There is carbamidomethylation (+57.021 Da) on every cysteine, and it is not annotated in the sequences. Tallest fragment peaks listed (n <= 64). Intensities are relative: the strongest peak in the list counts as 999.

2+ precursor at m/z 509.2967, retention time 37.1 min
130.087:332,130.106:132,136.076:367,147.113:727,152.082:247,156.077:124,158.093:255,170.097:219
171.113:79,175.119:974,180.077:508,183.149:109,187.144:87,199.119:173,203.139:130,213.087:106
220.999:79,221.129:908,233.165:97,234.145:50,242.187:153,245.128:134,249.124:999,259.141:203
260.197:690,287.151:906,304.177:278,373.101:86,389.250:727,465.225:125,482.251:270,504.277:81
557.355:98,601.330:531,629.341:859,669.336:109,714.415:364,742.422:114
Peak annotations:
| m/z | ion |
|---|---|
| 175.119 | y1 |
| 389.250 | y3 |
| 504.277 | y4 |
| 601.330 | y5 |
| 714.415 | y6 |
| 304.177 | b2 |
| 629.341 | b5 |
| 742.422 | b6 |
| 158.093 | y1-NH3 |
| 259.141 | y2-NH3 |
| 287.151 | b2-NH3 |
| 213.087 | internal-PD |
Top candidate: FRLPDITR, 99%
Molecular formula: C46H76N14O12 | Monoisotopic mass: 1016.5767 Da | Error: +2.1 ppm | Matched intensity: 43% | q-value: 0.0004 | Source protein: Vitamin K-dependent protein S (PROS1, A0A3Q2HAN3) | Residues: 552-559 | Observed mass: 1016.579 Da | Stretches of unproven order: F1-R2

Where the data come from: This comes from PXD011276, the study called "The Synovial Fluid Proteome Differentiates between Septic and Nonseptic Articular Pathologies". The sample under study is from Equus caballus. The sample: material: synovial fluid; health: osteochondrosis; extract: ProteoMiner low-abundance protein enrichment, on-bead tryptic digest. Protein cleavage by trypsin. The peptides were measured on Q Exactive.